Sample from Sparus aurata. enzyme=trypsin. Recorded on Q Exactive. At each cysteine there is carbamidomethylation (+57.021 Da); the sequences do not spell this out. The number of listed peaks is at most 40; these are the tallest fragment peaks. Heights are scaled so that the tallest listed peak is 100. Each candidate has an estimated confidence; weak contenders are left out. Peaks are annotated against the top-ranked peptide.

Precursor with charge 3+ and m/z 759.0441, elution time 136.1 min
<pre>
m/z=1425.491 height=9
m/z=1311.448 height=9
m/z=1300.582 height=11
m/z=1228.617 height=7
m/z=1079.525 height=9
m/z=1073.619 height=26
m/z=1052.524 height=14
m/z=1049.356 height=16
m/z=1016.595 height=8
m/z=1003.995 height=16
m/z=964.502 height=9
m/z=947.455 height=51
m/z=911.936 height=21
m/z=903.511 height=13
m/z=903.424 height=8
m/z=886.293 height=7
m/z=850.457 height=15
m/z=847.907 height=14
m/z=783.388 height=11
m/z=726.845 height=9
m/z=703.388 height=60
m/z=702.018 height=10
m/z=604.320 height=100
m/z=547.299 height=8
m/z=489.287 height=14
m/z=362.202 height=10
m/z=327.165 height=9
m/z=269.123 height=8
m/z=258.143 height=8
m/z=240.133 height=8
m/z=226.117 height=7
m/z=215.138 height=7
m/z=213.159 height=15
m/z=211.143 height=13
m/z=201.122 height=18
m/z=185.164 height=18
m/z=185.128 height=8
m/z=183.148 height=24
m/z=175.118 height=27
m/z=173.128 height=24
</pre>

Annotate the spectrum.
175.12,y1 +R
489.29,y4 +GTR
726.85,y12(2+)
783.39,y13(2+) +I
847.91,y14(2+) +E
911.94,y15(2+) +Q
947.46,y16(2+) +A
1004.00,y17(2+) +L
1052.52,y18(2+) +P
702.02,y18(3+)
269.12,b3 +GNP
903.42,y15-17(2+)
173.13,internal SL-28
183.15,internal PL-28
185.13,internal LA
201.12,internal SL
211.14,internal PL

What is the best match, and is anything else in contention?
GNPLAQEIMSLYQEPDGTRR
Conf.: 99%